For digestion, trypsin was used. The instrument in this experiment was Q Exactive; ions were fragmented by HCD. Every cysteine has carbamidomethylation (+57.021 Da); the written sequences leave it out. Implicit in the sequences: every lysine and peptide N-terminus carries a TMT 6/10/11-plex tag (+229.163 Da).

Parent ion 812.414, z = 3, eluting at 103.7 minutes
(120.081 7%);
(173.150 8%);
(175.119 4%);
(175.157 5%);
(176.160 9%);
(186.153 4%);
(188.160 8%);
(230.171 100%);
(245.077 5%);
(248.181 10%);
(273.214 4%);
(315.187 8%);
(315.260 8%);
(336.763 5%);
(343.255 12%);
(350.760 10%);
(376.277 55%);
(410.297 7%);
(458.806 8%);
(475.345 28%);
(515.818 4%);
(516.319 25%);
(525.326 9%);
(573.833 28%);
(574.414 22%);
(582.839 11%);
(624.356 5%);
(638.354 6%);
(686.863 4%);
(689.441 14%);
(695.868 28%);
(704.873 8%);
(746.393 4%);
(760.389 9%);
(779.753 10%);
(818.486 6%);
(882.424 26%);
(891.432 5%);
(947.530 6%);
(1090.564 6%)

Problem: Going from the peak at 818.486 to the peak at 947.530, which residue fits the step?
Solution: Here the gap is 129.044, a match for glutamate (E) with its residue mass of 129.043.

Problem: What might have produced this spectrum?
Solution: LKFS[+79.9663]DDEDEEDVVK (very high)

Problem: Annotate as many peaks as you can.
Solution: 230.171 = whole tag, 376.277 = y1, 695.868 = b8-98^2, 475.345 = y2, 573.833 = b6-98^2, 882.424 = b11-98^2, 516.319 = b5-98^2, 574.414 = y3, 689.441 = y4, 343.255 = b1, 350.760 = b2^2, 779.753 = prec-98^3, 760.389 = b9-98^2, 315.260 = a1, 458.806 = b4-98^2, 120.081 = imm(F), 947.530 = y6, 638.354 = b7-98^2, 818.486 = y5, 245.077 = internal-DE

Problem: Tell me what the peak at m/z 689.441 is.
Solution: The peak at m/z 689.441 is assigned to y4, which represents the last 4 residues (DVVK), charge 1+.